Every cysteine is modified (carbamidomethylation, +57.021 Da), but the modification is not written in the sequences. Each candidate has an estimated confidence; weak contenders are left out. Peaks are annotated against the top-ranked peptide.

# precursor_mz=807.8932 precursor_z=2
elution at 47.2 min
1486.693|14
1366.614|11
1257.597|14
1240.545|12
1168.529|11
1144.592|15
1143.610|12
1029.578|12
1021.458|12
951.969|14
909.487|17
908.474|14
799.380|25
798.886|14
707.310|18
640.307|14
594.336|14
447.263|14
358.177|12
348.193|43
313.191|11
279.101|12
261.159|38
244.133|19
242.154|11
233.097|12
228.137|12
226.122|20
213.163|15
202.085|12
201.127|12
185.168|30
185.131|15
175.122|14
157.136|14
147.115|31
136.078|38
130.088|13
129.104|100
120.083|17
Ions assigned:
147.115 → y1 +K
261.159 → y2 +N
348.193 → y3 +S
447.263 → y4 +V
594.336 → y5 +F
908.474 → y7 +WQ
1257.597 → y10 +SFD
1486.693 → y12 +ND
358.177 → b3 +KND
707.310 → b6 +SFD
1021.458 → b8 +WQ
1168.529 → b9 +F
129.104 → y1-H2O
130.088 → y1-NH3
244.133 → y2-NH3
226.122 → b2-NH3
798.886 → parent-H2O(2+)
799.380 → parent-NH3(2+)
202.085 → int. SN
120.083 → imm. F
Candidate: KNDSFDWQFVSNK
Est. probability: 0.99
Error: +15.1 ppm
Bond coverage: 8 of 12
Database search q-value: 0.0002
Observed mass: 1613.772 Da
Residues the ladder does not order: N2-D3, S4-D6, W7-Q8

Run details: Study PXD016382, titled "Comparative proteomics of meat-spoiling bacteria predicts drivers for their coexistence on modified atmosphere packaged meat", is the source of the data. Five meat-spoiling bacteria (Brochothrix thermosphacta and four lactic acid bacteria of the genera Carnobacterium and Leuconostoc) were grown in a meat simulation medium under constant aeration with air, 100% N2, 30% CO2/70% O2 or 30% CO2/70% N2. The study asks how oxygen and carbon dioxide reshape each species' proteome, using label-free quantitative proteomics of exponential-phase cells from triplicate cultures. The sample: material: bacterial cells; medium: meat simulation medium; time: exponential growth phase. Digestion of the proteins employed trypsin. Peptides were fragmented with HCD and the spectra were recorded on Q Exactive HF-X.